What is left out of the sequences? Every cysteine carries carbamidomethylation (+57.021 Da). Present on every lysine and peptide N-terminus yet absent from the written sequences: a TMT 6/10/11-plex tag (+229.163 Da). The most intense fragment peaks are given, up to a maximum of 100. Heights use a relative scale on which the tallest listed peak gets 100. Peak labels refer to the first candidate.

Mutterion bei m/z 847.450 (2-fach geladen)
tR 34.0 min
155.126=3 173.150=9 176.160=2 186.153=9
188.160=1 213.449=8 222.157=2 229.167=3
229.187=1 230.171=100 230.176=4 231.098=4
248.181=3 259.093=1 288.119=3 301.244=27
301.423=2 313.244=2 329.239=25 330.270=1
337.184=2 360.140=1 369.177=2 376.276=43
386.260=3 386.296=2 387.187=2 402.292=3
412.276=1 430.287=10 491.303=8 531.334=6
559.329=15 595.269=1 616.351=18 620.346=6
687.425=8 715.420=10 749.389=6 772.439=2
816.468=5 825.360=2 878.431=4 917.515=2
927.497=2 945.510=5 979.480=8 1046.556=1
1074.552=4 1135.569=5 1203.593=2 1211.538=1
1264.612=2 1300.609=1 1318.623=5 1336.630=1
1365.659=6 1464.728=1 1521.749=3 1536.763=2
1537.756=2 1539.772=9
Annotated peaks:
whole tag 230.171
internal TE 231.098
internal EE 259.093
internal TEG 288.119
a1 301.244
b1 329.239
internal TEE 360.140
y1 376.276
internal TEGV 387.187
a2 402.292
b2-H2O 412.276
b2 430.287
y2 491.303
a3 531.334
b3 559.329
b4 616.351
y3 620.346
a5 687.425
b5 715.420
y4 749.389
b6 816.468
y5 878.431
a7 917.515
b7-H2O 927.497
b7 945.510
y6 979.480
a8 1046.556
b8 1074.552
y8 1135.569
b9 1203.593
y9 1264.612
b10-H2O 1300.609
b10 1318.623
y10 1365.659
Call: VTEGVTEEEDK (0.99)
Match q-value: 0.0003

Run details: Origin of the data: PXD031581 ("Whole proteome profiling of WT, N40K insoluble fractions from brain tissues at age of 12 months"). Sample origin: Mus musculus. Experimental condition: run type: fraction series; material: hippocampus; time: 12 months of age; extract: RIPA-insoluble fraction (8 M urea, 2% SDS); tmt mix: wild type and N40K transgenic; fraction: 15. Protein cleavage by trypsin. Mass spectrometer Q Exactive HF, fragmentation HCD.